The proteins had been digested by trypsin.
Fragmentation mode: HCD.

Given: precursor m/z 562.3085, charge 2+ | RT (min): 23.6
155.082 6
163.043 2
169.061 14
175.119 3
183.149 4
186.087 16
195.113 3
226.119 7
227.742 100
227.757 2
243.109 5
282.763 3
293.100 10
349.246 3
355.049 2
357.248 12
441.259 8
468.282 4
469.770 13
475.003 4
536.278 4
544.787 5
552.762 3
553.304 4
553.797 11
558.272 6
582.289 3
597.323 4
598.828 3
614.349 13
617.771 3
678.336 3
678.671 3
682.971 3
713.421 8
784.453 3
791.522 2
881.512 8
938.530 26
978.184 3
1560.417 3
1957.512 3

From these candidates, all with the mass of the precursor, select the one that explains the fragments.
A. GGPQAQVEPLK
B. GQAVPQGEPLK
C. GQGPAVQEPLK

Candidate C: GQGPAVQEPLK. Tally of matched b and y ions: 3 for A, 4 for B and 10 for C.

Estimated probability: 99%
Peak annotations: 155.082 internal GP, 169.061 b_2-NH3, 186.087 b_2, 226.119 internal GPA, 243.109 b_3, 357.248 y_3, 441.259 y_8^2, 468.282 y_4-H2O, 469.770 y_9^2, 553.304 precursor-H2O^2, 553.797 precursor-NH3^2, 597.323 y_5-NH3, 614.349 y_5, 713.421 y_6, 784.453 y_7, 881.512 y_8, 938.530 y_9